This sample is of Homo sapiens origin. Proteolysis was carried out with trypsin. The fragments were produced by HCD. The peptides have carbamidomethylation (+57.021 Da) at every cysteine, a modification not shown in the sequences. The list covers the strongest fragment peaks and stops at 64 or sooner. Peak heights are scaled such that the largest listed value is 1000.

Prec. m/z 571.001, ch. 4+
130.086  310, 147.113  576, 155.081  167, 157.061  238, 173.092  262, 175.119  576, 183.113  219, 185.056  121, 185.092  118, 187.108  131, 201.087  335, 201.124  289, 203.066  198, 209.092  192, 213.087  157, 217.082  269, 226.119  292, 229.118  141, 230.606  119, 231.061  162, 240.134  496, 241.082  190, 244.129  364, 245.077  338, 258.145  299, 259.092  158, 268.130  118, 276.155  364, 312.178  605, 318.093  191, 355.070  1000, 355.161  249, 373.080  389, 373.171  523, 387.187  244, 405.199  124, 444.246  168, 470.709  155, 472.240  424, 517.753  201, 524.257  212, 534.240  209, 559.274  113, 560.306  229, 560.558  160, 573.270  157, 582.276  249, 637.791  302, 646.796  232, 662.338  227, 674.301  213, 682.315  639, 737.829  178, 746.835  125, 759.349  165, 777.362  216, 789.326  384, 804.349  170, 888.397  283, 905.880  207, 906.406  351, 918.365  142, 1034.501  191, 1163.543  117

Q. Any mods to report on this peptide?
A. The answer is no.

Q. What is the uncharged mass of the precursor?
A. That works out to 2279.975 Da: (m/z − 1.00728) × 4.

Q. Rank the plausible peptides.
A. DKEVSDDEAEEKEDKEEEK
Probability: 0.99

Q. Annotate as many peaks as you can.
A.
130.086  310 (y1-NH3), 147.113  576 (y1), 155.081  167 (?), 157.061  238 (?), 173.092  262 (int EA-CO), 175.119  576 (?), 183.113  219 (?), 185.056  121 (int SD-H2O), 185.092  118 (?), 187.108  131 (int VS), 201.087  335 (int EA), 201.124  289 (int EV-CO), 203.066  198 (int SD), 209.092  192 (?), 213.087  157 (?), 217.082  269 (int DE-CO), 226.119  292 (b2-H2O), 229.118  141 (int EV), 230.606  119 (?), 231.061  162 (int DD), 240.134  496 (?), 241.082  190 (int EE-H2O), 244.129  364 (b2), 245.077  338 (int DE), 258.145  299 (y2-H2O), 259.092  158 (int EE), 268.130  118 (?), 276.155  364 (y2), 312.178  605 (?), 318.093  191 (int SDD), 355.070  1000 (?), 355.161  249 (b3-H2O), 373.080  389 (?), 373.171  523 (b3), 387.187  244 (y3-H2O), 405.199  124 (y3), 444.246  168 (a4), 470.709  155 (?), 472.240  424 (b4), 517.753  201 (y8++), 524.257  212 (?), 534.240  209 (y4), 559.274  113 (b5), 560.306  229 (?), 560.558  160 (?), 573.270  157 (y9-H2O++), 582.276  249 (y9++), 637.791  302 (y10-H2O++), 646.796  232 (y10++), 662.338  227 (y5), 674.301  213 (b6), 682.315  639 (y11++), 737.829  178 (y12-H2O++), 746.835  125 (y12++), 759.349  165 (y6-H2O), 777.362  216 (y6), 789.326  384 (b7), 804.349  170 (y13++), 888.397  283 (y7-H2O), 905.880  207 (?), 906.406  351 (y7), 918.365  142 (b8), 1034.501  191 (y8), 1163.543  117 (y9)

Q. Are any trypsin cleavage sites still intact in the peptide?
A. missed=3; after K2, K12 and K15.